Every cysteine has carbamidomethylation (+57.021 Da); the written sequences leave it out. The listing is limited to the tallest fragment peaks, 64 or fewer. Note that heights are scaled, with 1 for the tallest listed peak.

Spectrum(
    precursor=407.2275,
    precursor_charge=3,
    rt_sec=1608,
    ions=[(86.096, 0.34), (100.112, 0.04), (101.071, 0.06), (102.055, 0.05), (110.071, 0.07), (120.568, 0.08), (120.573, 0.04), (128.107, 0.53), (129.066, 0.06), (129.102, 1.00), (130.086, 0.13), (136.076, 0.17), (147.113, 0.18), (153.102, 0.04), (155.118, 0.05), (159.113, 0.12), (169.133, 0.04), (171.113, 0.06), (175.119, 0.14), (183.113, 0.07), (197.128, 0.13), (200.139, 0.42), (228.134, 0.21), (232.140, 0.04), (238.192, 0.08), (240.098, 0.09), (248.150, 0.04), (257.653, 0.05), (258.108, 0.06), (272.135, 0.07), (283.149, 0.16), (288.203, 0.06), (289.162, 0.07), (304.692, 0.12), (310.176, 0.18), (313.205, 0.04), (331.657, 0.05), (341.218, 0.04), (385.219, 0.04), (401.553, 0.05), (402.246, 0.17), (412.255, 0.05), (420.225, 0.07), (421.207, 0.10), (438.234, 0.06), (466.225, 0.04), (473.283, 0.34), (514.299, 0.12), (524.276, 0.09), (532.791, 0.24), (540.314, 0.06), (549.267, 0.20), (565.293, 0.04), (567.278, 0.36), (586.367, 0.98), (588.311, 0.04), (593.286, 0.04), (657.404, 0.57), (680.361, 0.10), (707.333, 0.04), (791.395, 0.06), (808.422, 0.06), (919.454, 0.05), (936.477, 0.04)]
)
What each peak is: 147.113 is y1 +K | 310.176 is y2 +Y | 438.234 is y3 +Q | 567.278 is y4 +E | 680.361 is y5 +I | 808.422 is y6 +Q | 936.477 is y7 +Q | 532.791 is y8++ +K | 412.255 is b3 +[Acetyl]-IKQ | 540.314 is b4 +Q | 129.102 is y1-H2O | 130.086 is y1-NH3 | 420.225 is y3-H2O | 421.207 is y3-NH3 | 549.267 is y4-H2O | 791.395 is y6-NH3 | 919.454 is y7-NH3 | 524.276 is y8-NH3++ | 128.107 is a1 | 401.553 is precursor-NH3+++ | 385.219 is int. KQQ | 86.096 is L/I immonium | 101.071 is Q immonium | 102.055 is E immonium | 136.076 is Y immonium
Leading candidate: [Acetyl]-IKQQIEQYK (confidence 0.90)
Modifications: acetylation on the N-terminus
Molecular formula: C55H90N14O17
Precursor mass error: -0.1 ppm
Bond coverage: 8 of 8
Protein match: Chromosome condensation protein dpy-27 (dpy-27, P48996)
Protein positions: 892-900
Protein's organism: Caenorhabditis elegans
Order not shown by the fragments: none

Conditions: This one is from Caenorhabditis elegans. Recombinant proteins cross-linked with 0.5 mM BS3, cross-linked bands excised from SDS-PAGE, in-gel trypsin digest; Vanquish Neo with 50 cm µPAC Neo column, 60 min gradient; Orbitrap Ascend DDA, stepped HCD. Sample details: treatment: BS3 cross-linking; dose: 0.5 mM BS3; extract: in-gel trypsin digest of cross-linked bands. The sample was digested using trypsin. Tandem mass spectra were obtained on Orbitrap Ascend.